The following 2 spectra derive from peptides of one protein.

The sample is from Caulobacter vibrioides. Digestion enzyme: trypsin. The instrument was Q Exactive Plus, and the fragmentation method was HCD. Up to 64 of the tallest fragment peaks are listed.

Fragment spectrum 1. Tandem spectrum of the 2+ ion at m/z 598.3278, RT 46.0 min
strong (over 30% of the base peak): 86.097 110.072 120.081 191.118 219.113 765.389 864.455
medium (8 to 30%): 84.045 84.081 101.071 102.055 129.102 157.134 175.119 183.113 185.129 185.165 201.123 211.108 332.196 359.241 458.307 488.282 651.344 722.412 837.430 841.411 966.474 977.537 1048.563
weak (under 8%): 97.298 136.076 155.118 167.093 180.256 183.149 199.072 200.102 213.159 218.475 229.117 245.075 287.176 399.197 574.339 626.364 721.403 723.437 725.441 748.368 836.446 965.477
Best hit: FALVNYEIAR - confident
Labelled peaks: 175.119 is y1, 359.241 is y3, 488.282 is y4, 651.344 is y5, 765.389 is y6, 864.455 is y7, 977.537 is y8, 1048.563 is y9, 219.113 is b2, 332.196 is b3, 748.368 is y6-NH3, 191.118 is a2, 157.134 is int(AL-CO), 185.129 is int(AL), 185.165 is int(LV-CO), 213.159 is int(LV), 84.045 is imm. E-H2O, 86.097 is imm. L/I, 102.055 is imm. E, 120.081 is imm. F, 136.076 is imm. Y

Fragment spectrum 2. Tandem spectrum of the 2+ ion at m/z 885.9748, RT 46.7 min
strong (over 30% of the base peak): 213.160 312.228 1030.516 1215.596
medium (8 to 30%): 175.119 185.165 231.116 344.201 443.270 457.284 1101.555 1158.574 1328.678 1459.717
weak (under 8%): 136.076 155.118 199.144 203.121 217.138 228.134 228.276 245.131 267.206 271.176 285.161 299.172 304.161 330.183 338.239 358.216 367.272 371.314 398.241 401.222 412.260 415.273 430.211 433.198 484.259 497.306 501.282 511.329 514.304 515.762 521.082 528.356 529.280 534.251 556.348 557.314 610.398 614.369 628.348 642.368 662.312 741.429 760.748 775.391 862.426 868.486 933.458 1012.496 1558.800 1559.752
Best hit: IVVMLGGAPASIQTEER - confident
Labelled peaks: 175.119 is y1, 304.161 is y2, 534.251 is y4, 662.312 is y5, 775.391 is y6, 862.426 is y7, 933.458 is y8, 1030.516 is y9, 515.762 is y9++, 1101.555 is y10, 1158.574 is y11, 1215.596 is y12, 1328.678 is y13, 1459.717 is y14, 1558.800 is y15, 213.160 is b2, 312.228 is b3, 443.270 is b4, 556.348 is b5, 741.429 is b8, 1012.496 is y9-H2O, 185.165 is a2, 415.273 is a4, 528.356 is a5, 199.144 is int(VV), 203.121 is int(VM-CO), 217.138 is int(ML-CO), 228.134 is int(LGG), 231.116 is int(VM), 245.131 is int(ML), 299.172 is int(LGGA), 330.183 is int(VVM), 344.201 is int(VML), 401.222 is int(VMLG)

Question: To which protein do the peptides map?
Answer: Aminopeptidase (CCNA_02933, A0A0H3CBT6).

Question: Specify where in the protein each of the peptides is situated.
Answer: IVVMLGGAPASIQTEER (181-197), FALVNYEIAR (531-540).

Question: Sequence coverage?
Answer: Covered: 27 of 571 residues = 5%.